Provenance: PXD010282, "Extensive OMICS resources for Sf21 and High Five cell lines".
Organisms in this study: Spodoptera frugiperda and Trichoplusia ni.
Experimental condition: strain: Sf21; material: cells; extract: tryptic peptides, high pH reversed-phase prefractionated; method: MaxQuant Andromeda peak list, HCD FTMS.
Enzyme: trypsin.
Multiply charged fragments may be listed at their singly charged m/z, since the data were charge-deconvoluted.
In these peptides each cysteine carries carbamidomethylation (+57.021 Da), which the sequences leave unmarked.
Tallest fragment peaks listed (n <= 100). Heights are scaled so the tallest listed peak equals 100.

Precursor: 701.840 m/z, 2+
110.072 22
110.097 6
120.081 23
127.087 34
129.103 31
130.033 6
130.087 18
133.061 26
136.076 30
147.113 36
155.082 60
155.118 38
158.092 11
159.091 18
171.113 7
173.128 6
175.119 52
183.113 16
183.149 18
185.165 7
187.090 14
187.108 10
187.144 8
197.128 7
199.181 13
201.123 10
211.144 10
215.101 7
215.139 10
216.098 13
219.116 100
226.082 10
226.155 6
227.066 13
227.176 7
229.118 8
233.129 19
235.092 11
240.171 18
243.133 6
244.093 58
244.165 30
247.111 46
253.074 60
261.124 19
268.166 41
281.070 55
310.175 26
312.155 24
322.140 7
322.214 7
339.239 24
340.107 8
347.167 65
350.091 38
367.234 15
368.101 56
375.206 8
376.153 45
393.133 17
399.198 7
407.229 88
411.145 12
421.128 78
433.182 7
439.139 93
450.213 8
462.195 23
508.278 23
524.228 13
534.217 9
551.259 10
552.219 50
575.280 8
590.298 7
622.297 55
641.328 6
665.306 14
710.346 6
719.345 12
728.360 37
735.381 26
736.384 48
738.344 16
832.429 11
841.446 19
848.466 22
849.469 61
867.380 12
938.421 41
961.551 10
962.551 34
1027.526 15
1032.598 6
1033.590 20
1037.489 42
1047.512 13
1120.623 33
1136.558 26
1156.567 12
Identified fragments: 147.11 y1 +K, 310.18 y2 +Y, 407.23 y3 +P, 508.28 y4 +T, 728.36 y6 +GY, 841.45 y7 +L, 1027.53 y8 +W, 1156.57 y9 +E, 247.11 b2 +M[+15.9949]V, 376.15 b3 +E, 129.10 y1-H2O, 130.09 y1-NH3, 710.35 y6-H2O, 183.11 b2-CH4SO, 312.16 b3-CH4SO, 219.12 a2, 322.14 internal-GYT, 136.08 imm Y, 159.09 imm W
Top candidate: M[+15.9949]VEWLGYTPYK (99%)
Mods: oxidation on M1
Chemical formula: C67H95N13O18S
Calculated monoisotopic mass: 1401.6639 Da
Intensity explained: 24%
Backbone bonds with an ion: 8 of 10
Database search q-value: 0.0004
Measured neutral mass: 1401.665 Da
Peptide ends: one end was not made by the enzyme